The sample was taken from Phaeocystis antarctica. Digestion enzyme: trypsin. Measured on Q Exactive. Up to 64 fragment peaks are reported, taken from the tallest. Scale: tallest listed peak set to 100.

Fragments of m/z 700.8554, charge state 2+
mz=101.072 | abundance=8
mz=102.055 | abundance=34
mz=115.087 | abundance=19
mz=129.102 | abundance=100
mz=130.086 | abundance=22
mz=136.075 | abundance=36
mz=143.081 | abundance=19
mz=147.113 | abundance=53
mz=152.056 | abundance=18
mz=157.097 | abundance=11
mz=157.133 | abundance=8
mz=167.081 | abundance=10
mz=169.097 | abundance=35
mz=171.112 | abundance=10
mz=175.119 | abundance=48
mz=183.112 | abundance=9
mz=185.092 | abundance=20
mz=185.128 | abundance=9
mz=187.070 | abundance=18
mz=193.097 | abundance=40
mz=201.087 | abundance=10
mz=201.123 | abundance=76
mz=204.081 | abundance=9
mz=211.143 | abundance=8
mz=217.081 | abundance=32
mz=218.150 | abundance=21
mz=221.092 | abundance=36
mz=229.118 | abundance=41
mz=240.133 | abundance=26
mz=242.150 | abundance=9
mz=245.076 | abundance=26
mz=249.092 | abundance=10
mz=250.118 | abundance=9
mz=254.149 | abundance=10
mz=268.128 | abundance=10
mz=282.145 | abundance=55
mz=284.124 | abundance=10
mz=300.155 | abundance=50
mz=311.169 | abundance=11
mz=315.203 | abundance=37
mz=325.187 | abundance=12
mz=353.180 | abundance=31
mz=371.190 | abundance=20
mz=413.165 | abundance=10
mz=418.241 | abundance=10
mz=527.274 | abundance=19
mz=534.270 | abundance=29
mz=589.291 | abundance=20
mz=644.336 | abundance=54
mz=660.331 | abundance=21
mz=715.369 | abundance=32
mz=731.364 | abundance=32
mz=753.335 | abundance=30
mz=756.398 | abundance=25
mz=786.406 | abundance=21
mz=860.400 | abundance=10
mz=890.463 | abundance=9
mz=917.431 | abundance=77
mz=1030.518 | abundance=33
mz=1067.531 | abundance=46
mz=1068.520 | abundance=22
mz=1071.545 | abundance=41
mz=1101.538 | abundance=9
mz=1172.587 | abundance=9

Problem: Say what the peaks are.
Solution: 101.07 -> immonium Q, 102.06 -> a1, 129.10 -> y1-H2O, 130.09 -> y1-NH3, 147.11 -> y1, 201.12 -> a2, 218.15 -> y2, 229.12 -> b2, 242.15 -> internal VAA, 282.15 -> b3-H2O, 300.16 -> b3, 353.18 -> b4-H2O, 371.19 -> b4, 589.29 -> y5, 660.33 -> y6, 731.36 -> y7, 860.40 -> y8, 917.43 -> y9, 1030.52 -> y10, 1172.59 -> y12

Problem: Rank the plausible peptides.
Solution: EVAALGEAANEQAK [99%]

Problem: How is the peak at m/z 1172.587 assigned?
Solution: You are looking at y12 at m/z 1172.587, which corresponds to the last 12 residues (AALGEAANEQAK), charge 1+.

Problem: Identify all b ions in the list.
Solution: b2, b3 and b4.